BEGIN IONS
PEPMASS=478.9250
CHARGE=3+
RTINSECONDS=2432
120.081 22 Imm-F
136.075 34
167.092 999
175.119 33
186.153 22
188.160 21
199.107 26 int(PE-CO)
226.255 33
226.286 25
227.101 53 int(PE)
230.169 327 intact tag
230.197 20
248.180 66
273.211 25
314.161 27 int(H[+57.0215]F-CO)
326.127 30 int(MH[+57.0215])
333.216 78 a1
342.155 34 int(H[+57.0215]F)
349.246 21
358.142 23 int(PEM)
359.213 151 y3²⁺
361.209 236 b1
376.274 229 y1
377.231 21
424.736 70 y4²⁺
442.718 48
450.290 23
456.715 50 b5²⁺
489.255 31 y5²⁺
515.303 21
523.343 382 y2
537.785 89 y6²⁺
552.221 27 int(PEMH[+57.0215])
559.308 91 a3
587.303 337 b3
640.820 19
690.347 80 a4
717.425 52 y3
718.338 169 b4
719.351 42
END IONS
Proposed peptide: [+229.1629]-MPEMH[+57.0215]FK[+229.1629] (prob. 0.90)
PTMs: a TMT 6/10/11-plex tag on the N-terminus, carbamidomethylation on H5 and a TMT 6/10/11-plex tag on K7
Calculated monoisotopic mass: 1433.7565 Da
Share of listed intensity explained: 64%
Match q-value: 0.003
Protein: Neuroblast differentiation-associated protein AHNAK (AHNAK, Q09666)

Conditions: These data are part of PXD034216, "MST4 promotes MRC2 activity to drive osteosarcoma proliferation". Organism(s): Homo sapiens. The study examines how the kinase MST4 drives osteosarcoma cell proliferation. SaOS-2 osteosarcoma cells overexpressing MST4 were compared with empty-vector control cells (three dish replicates each) by TMT-labelled quantitative proteomics, with follow-up PRM validation and siRNA knockdown of candidate proteins. Digest: trypsin. Note that the data were acquired on Orbitrap Fusion with HCD fragmentation.